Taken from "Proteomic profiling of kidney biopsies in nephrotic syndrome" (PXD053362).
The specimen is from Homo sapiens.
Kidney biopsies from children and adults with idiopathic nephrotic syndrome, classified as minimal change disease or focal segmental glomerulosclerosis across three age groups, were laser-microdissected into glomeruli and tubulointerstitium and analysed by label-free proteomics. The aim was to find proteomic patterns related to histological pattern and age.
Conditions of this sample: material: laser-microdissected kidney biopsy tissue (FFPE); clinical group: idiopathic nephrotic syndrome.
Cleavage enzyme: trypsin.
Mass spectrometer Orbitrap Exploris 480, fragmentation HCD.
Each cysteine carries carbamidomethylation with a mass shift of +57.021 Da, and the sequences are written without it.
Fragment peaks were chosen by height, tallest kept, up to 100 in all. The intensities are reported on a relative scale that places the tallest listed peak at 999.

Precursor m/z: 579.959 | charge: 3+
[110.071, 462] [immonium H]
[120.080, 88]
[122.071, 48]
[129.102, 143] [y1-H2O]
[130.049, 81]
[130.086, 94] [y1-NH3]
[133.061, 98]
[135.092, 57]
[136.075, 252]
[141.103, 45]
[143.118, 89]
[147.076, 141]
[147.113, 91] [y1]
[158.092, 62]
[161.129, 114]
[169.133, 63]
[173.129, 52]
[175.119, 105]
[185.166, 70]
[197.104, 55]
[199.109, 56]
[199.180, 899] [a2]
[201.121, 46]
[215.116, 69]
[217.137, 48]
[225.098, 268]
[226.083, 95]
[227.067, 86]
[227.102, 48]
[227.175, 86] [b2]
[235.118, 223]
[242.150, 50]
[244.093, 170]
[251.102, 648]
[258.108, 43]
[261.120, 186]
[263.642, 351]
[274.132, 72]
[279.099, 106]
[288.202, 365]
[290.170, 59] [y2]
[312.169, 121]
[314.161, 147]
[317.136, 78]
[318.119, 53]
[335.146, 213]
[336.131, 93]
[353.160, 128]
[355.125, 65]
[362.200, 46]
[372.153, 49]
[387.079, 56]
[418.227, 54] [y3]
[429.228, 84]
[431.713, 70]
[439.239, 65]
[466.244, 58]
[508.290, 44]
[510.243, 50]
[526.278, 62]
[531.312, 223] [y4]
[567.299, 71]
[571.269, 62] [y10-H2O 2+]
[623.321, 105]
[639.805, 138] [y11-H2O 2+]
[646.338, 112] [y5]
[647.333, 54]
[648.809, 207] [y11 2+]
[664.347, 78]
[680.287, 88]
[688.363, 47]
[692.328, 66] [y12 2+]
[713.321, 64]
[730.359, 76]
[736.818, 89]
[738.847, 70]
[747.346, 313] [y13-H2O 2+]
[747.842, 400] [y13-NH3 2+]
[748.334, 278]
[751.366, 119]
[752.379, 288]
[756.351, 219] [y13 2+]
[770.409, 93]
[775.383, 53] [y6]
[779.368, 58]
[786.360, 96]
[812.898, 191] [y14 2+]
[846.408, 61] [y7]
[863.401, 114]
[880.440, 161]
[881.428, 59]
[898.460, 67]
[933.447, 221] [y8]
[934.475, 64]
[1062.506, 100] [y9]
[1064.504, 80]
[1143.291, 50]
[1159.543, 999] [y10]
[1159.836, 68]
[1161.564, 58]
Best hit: LIQSHPESAEDLQE(+14.02)K (strong, 90%)
Elemental formula: C74H120N20O28
From protein: Spectrin alpha chain, non-erythrocytic 1 (SPTAN1, Q13813)
Position in protein: 1299-1313